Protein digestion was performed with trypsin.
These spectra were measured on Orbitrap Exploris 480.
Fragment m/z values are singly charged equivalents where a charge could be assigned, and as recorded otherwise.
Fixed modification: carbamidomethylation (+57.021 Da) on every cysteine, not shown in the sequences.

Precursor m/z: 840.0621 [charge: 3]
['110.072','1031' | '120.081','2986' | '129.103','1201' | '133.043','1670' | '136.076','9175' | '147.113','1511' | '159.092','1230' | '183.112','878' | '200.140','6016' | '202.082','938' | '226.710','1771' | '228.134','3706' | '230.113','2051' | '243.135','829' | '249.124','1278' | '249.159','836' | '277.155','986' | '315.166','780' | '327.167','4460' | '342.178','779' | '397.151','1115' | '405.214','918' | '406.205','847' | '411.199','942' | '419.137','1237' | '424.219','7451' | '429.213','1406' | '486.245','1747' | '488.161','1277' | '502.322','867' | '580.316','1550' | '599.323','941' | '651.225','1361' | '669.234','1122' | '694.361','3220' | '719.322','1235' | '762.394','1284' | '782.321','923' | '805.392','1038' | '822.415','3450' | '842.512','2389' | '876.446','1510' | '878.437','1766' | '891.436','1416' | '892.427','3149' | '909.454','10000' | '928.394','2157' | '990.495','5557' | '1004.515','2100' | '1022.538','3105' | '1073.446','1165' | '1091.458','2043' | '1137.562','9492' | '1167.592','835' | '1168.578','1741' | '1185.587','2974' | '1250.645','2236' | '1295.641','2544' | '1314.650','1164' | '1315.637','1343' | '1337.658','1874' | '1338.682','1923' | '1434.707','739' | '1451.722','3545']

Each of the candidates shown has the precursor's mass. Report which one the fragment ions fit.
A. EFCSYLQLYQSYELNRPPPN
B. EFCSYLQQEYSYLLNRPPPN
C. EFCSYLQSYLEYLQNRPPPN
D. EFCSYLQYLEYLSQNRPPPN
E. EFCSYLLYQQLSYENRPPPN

Answer: D
b and y ions with a match: 7 for A, 6 for B, 7 for C, 12 for D and 6 for E.

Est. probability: 0.99
Fragment assignments: y(2) +PN = 230.113, y(3) +P = 327.167, y(4) +P = 424.219, y(5) +R = 580.316, y(6) +N = 694.361, y(7) +Q = 822.415, y(8) +S = 909.454, y(9) +L = 1022.538, y(10) +Y = 1185.587, y(11) +E = 1314.650, b(7) = 928.394, b(8) +Y = 1091.458, y(4)-H2O = 406.205, y(7)-NH3 = 805.392, y(8)-H2O = 891.436, y(8)-NH3 = 892.427, y(9)-H2O = 1004.515, y(10)-H2O = 1167.592, y(10)-NH3 = 1168.578, b(3)-H2O = 419.137, b(5)-H2O = 669.234, b(6)-H2O = 782.321, b(8)-H2O = 1073.446, a(2) = 249.124, internal LE = 243.135, internal YL-CO = 249.159, internal YL = 277.155, internal YLQ = 405.214, internal SQNR = 486.245, imm(F) = 120.081, imm(C(cam)) = 133.043, imm(Y) = 136.076